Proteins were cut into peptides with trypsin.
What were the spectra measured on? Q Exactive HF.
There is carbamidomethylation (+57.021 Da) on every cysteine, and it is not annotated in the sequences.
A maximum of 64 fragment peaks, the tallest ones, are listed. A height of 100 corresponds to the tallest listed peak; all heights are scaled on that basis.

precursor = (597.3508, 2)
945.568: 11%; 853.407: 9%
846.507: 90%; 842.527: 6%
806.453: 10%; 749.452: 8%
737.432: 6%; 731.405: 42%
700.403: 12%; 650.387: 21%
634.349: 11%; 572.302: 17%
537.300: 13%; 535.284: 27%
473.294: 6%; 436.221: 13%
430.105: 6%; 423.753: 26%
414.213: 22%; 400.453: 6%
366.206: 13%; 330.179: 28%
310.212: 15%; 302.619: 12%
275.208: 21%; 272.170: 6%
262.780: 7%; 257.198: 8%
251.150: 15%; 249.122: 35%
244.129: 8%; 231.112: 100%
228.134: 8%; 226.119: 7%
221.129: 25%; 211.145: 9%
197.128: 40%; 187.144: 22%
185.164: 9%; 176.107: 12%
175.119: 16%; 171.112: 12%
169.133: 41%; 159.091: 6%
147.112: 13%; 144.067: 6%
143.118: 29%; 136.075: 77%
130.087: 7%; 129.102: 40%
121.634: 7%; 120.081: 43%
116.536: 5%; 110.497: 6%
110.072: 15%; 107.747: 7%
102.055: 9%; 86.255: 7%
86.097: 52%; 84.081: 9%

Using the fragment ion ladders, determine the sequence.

The precursor ion at m/z 597.3508 carries charge 2+, so its neutral mass is 1192.687 Da.

y ladder, read from the C-terminal end, beginning with water plus a proton (19.018):
y1 147.112: +128.094 = K
y2 275.208: +128.096 = K
y4 537.300: +262.092 = maybe D + F, or M + M; order not shown
y5 650.387: +113.087 = L/I
y6 749.452: +99.065 = V
y7 846.507: +97.055 = P
y8 945.568: +99.061 = V
End of the y ladder to MH+: 248.13 = maybe F + T; order not shown

From these steps alone: [248.13 Da]VPVL[262.092 Da]KK. Leu and Ile weigh the same, so both are written L.

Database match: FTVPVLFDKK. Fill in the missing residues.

248.13 = FT (calculated 248.116)
262.092 = FD (calculated 262.095)
Peptide mass: 1192.686 Da (calculated).

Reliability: firm, 99%
Marked peaks:
84.081 → imm K-NH3
86.097 → imm L/I
120.081 → imm F
129.102 → y1-H2O+
130.087 → y1-NH3+
147.112 → y1+
169.133 → int. VP-CO
197.128 → int. VP
221.129 → a2+
231.112 → b2-H2O+
244.129 → int. DK
249.122 → b2+
257.198 → y2-H2O+
275.208 → y2+
310.212 → int. PVL
330.179 → b3-H2O+
423.753 → y7++
473.294 → y8++
537.300 → y4+
572.302 → int. PVLFD
650.387 → y5+
700.403 → int. PVLFDK
749.452 → y6+
846.507 → y7+
945.568 → y8+